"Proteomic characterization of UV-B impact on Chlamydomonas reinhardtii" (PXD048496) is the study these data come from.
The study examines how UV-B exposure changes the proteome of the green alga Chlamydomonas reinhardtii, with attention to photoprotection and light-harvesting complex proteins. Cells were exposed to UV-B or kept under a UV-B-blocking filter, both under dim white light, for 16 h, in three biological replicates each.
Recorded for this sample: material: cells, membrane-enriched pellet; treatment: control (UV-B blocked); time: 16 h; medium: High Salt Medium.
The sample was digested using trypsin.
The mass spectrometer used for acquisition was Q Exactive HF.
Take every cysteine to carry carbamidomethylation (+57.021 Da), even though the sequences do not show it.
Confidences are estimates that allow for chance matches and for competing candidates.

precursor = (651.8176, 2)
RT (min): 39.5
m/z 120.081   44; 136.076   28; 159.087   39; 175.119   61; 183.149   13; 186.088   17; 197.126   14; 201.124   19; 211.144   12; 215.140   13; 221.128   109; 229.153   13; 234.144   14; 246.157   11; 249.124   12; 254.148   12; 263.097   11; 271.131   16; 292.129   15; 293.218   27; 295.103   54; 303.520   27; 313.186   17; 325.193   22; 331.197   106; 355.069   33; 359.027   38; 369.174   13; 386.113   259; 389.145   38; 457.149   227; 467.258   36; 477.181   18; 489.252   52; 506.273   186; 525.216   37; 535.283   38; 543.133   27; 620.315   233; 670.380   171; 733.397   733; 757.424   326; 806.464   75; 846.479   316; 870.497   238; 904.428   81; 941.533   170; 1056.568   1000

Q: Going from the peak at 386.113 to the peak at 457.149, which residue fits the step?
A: Between the peaks lies a gap of 71.036, matching alanine (A), for which the residue mass is 71.037.

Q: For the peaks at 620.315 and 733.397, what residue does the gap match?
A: It works out to 113.082, which fits leucine or isoleucine (L/I) (residue mass 113.084).

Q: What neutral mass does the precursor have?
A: From (m/z − 1.00728) × 2 we get 1301.621 Da.

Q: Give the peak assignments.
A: 175.119 -> y1, 246.157 -> y2, 506.273 -> y4, 620.315 -> y5, 733.397 -> y6, 846.479 -> y7, 386.113 -> b3, 457.149 -> b4, 489.252 -> y4-17, 186.088 -> internal NA, 136.076 -> immonium Y

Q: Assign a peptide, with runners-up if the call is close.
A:
#1 [-17.0265]-QCNAILNPYAR (confidence 99%)

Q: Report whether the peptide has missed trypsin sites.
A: None were missed.

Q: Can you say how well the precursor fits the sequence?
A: The expected m/z is 651.8166, making the error +1.5 ppm.